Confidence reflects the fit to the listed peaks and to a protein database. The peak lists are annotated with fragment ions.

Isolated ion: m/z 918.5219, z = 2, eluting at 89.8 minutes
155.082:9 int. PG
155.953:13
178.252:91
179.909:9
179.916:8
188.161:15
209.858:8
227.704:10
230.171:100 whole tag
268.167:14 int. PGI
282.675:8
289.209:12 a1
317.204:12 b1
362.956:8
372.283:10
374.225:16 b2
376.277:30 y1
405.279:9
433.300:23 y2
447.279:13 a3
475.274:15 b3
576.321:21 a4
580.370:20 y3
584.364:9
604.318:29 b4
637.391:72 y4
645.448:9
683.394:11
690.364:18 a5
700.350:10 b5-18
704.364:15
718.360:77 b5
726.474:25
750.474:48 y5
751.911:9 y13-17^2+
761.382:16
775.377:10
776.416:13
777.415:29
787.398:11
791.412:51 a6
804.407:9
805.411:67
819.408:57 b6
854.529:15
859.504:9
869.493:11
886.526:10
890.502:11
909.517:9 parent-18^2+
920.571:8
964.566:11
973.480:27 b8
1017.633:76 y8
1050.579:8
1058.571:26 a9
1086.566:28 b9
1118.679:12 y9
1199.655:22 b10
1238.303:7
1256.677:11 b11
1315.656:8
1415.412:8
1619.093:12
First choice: (+229.16)-SGTENTPGIIGFGK(+229.16)
Match probability: 99%
Competing matches: n/a
Modifications: a TMT 6/10/11-plex tag on the N-terminus and a TMT 6/10/11-plex tag on K14 | Monoisotopic mass: 1835.0195 Da | Mass error: +5.3 ppm | Explained intensity: 62% | Cleavages seen: 12 of 13 | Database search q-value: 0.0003 | Measured neutral mass: 1835.029 Da

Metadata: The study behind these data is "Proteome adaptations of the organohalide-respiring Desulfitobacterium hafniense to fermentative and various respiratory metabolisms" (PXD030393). The sample under study is from Desulfitobacterium hafniense DCB-2. Desulfitobacterium hafniense strain DCB-2 was grown in six conditions (pyruvate fermentation and five respiratory combinations of electron donors: pyruvate, lactate, H2; and acceptors: fumarate, the organohalide 3-chloro-4-hydroxyphenylacetate) to identify proteins linked to each energy metabolism. Triplicate cultures (18 samples) were split over two TMT10plex sets with a pooled bridge channel, each set fractionated into 12 OFF-Gel fractions. Conditions of this sample: strain: DCB-2; material: cells; extract: OFF-Gel peptide fraction; fraction: 03. The protease here was trypsin. These are HCD spectra acquired on Orbitrap Fusion Lumos.